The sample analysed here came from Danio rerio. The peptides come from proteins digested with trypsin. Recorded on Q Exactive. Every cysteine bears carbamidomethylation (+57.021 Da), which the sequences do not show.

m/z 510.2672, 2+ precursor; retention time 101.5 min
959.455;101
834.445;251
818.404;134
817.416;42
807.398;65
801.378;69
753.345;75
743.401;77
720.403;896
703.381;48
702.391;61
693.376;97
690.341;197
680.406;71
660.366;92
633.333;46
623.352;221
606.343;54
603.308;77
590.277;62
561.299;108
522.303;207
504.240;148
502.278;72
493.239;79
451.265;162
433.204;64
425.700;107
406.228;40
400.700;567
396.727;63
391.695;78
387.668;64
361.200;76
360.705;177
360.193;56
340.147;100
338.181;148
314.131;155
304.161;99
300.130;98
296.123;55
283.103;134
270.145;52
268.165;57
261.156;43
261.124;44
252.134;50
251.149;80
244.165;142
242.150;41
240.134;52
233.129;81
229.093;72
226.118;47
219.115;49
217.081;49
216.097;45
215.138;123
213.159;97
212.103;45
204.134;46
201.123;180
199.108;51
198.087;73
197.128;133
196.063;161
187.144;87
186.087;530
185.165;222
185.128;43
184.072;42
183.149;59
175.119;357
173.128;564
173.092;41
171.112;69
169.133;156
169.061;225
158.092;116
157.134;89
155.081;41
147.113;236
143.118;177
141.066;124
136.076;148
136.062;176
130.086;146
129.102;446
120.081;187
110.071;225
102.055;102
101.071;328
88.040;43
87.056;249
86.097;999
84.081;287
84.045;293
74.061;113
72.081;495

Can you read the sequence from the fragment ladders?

Taking the precursor at m/z 510.2672 with its charge of 2+, we get a neutral mass of 1018.520 Da.

y series (read from the C-terminus; start 19.018, water plus a proton):
y1 175.119: +156.101 = R
y2 338.181: +163.062 = Y
y3 451.265: +113.084 = L/I
y4 522.303: +71.038 = A
y5 623.352: +101.049 = T
y6 720.403: +97.051 = P
y7 834.445: +114.042 = N
Last y ion to MH+: 185.08 = a gap that could be A + N, or G + Q

From a start of one proton (1.007), the b ions read from the N-terminal end:
b2 186.087: +185.080 = a gap that could be A + N, or G + Q
b3 300.130: +114.043 = N

Putting the steps together: [185.080]NPTALYR. This is not a full sequence. L stands for leucine or isoleucine, which have the same mass.

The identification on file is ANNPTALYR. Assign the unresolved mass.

185.080 Da is AN, whose residues add up to 185.080.
The whole peptide comes to 1018.520 Da, against 1018.520 measured.

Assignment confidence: 0.99
Interpreted peaks:
175.119	y1
338.181	y2
451.265	y3
522.303	y4
623.352	y5
720.403	y6
360.705	y6²⁺
834.445	y7
186.087	b2
300.130	b3
702.391	y6-H2O
703.381	y6-NH3
817.416	y7-NH3
169.061	b2-NH3
283.103	b3-NH3
158.092	a2
252.134	PTA-H2O internal
270.145	PTA internal
74.061	imm(T)
86.097	imm(L/I)
87.056	imm(N)
136.076	imm(Y)